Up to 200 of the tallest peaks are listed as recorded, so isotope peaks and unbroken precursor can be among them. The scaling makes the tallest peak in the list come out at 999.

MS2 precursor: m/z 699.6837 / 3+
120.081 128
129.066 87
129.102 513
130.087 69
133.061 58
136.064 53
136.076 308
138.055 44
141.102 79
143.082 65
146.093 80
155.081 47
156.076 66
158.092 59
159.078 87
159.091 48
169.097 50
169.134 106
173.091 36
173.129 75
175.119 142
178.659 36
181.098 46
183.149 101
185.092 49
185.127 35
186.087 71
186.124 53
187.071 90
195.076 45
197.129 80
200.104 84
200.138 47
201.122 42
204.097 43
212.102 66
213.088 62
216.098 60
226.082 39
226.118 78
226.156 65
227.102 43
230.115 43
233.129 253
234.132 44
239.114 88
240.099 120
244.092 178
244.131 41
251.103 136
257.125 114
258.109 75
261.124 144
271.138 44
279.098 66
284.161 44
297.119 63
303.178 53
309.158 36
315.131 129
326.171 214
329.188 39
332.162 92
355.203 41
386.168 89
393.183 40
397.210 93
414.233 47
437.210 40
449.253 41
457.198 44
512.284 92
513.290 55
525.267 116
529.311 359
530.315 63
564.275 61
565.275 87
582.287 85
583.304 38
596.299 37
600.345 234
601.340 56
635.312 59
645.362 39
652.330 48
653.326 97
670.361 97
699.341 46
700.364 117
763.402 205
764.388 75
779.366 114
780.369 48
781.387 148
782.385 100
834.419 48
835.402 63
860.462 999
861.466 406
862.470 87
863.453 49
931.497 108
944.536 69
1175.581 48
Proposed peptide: QQPLDAQAADQAPYAPVSAR [firm, 99%]
Modified residues: none
Precursor mass error: +0.3 ppm
Intensity explained: 50%
Cleavages seen: 10 of 19
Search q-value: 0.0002
Peak labels:
* 175.12 = y1 +R
* 529.31 = y5
* 600.35 = y6 +A
* 763.40 = y7 +Y
* 860.46 = y8 +P
* 931.50 = y9 +A
* 257.13 = b2 +QQ
* 582.29 = b5 +PLD
* 653.33 = b6 +A
* 781.39 = b7 +Q
* 158.09 = y1-NH3
* 512.28 = y5-NH3
* 239.11 = b2-H2O
* 240.10 = b2-NH3
* 449.25 = b4-H2O
* 564.28 = b5-H2O
* 635.31 = b6-H2O
* 834.42 = b8-H2O
* 835.40 = b8-NH3
* 258.11 = int(AAD)
* 271.14 = int(AQA)
* 284.16 = int(PVS)
* 315.13 = int(DAQ)
* 326.17 = int(PLD)
* 332.16 = int(APY)
* 386.17 = int(DAQA)
* 397.21 = int(PLDA)
* 525.27 = int(PLDAQ)
* 596.30 = int(PLDAQA)
* 136.08 = imm(Y)
* 513.29 = y5-NH3 isotope
* 530.32 = y5 isotope
* 782.39 = b7 isotope
* 861.47 = y8 isotope
* 862.47 = y8 2nd isotope

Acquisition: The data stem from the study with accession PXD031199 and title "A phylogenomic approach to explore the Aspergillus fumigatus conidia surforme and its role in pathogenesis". Sample conditions: material: conidial surface peptides (trypsin shaving); medium: potato dextrose agar. Digestion enzyme: trypsin. The mass spectrometer was Q Exactive HF.